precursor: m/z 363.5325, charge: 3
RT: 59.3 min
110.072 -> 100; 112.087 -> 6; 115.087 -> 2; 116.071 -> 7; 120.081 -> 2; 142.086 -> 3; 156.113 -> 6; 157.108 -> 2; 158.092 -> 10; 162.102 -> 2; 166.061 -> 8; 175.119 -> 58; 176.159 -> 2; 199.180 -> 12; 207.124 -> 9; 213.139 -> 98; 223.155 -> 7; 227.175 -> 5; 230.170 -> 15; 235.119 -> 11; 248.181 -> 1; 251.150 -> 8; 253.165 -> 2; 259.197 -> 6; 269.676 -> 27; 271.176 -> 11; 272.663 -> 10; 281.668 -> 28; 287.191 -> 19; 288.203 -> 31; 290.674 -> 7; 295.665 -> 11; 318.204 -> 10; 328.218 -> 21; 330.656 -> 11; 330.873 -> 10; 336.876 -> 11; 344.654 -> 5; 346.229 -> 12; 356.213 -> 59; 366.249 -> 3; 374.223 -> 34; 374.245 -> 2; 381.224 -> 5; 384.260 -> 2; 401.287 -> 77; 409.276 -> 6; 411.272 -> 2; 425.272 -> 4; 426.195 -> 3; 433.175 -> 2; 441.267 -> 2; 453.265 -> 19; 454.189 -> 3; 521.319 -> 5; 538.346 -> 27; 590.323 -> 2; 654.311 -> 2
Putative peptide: (+229.16)-GS(+79.97)PHLLR (0.99)
Modifications: a TMT 6/10/11-plex tag on the N-terminus and phosphorylation on S2; Theoretical neutral mass: 1087.5742 Da; Precursor error: +1.3 ppm; Share of listed intensity explained: 66%; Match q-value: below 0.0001; Protein match: Transmembrane and coiled-coil domains protein 2 (Tmcc2, Q80W04); Residues: 188-194; Species: Mus musculus; Measured neutral mass: 1087.576 Da; Residues the ladder does not order: none
Peak labels:
ion	m/z
H immonium	110.072
y3	401.287
b2-98	356.213
y1	175.119
y2	288.203
y4^2	269.676
y4	538.346
b1	287.191
b3-98	453.265
tag ion	230.170
int LL-28	199.180
y2-17	271.176
int PH	235.119
b4-98^2	295.665
precursor-98^3	330.873
y1-17	158.092
y5^2	318.204
int PH-28	207.124
int HL	251.150
int HL-28	223.155
R-17 immonium	112.087
a1	259.197
int LL	227.175
y4-17	521.319
b4^2	344.654
b2	454.189
a2	426.195
b4-98	590.323
y3-17	384.260
y1-18	157.108

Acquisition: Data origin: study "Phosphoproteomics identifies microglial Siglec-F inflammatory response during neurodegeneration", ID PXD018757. The sample originates from Mus musculus. Conditions of this sample: method: TMT labelled, phosphopeptide enrichment, LC-MS/MS. Digest: trypsin. Precursors were fragmented using HCD.